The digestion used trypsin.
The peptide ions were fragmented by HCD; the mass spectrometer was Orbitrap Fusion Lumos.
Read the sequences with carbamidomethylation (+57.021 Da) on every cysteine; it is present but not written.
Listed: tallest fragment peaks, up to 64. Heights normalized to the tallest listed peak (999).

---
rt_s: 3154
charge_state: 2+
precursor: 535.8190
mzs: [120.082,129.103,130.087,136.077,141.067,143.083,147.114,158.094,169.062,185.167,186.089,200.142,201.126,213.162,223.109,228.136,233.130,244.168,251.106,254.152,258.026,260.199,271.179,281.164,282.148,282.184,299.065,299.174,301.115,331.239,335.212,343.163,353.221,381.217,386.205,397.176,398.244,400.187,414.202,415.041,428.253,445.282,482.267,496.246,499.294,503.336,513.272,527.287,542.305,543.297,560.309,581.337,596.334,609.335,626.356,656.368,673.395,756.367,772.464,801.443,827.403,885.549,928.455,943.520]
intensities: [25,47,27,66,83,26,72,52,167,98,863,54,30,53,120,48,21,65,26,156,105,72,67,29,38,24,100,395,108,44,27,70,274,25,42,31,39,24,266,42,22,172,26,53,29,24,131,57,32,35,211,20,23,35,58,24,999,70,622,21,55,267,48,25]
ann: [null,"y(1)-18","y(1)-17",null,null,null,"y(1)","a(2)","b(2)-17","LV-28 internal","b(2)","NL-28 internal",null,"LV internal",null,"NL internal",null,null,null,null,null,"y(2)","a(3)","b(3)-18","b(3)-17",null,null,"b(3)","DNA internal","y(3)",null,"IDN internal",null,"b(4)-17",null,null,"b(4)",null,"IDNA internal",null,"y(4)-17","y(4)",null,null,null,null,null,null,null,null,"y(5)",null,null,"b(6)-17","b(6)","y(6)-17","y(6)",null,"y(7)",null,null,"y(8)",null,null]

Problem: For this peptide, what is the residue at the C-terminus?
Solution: It is lysine (K).

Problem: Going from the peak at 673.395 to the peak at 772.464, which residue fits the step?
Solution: A difference of 99.069 is observed; it matches valine (V), residue mass 99.068.

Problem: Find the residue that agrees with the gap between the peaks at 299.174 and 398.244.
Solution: It works out to 99.070, which fits valine (V) (residue mass 99.068).

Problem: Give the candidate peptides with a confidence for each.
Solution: ANLVIDNAIK
Probability correct: 99%

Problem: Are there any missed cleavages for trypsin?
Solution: There are none.

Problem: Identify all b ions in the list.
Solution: b2, b3, b4 and b6.

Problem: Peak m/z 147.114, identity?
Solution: Identity of m/z 147.114: y(1) - the last residue (K), charge 1+.